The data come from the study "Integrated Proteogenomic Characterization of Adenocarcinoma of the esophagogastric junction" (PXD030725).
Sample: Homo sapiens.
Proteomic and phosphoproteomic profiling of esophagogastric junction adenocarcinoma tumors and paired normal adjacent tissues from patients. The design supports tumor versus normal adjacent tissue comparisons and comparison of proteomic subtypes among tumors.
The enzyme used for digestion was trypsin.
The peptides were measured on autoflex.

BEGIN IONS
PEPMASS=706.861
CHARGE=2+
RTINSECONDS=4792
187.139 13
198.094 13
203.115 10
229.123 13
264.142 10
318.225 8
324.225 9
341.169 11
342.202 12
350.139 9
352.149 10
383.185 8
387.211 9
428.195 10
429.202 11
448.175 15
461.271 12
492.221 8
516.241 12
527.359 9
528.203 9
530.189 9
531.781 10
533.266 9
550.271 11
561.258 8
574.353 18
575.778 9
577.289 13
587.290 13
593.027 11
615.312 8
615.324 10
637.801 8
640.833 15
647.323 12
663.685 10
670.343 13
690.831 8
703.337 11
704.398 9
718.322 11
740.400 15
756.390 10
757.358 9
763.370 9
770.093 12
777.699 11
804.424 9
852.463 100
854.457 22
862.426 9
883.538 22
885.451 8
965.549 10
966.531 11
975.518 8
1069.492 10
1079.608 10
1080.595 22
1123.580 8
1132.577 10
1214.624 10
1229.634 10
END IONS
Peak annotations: 461.271 [y5], 574.353 [y6 +L], 852.463 [y8 +FM], 965.549 [y9 +L], 1079.608 [y10 +N], 448.175 [b4], 561.258 [b5 +L], 531.781 [y10-NH3^2], 533.266 [a5]
Best candidate: GFENLFMLSGGLK - 0.90
Modifications: none
Elemental formula: C65H101N15O18S
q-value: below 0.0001
Protein's organism: Homo sapiens
Measured neutral mass: 1411.707 Da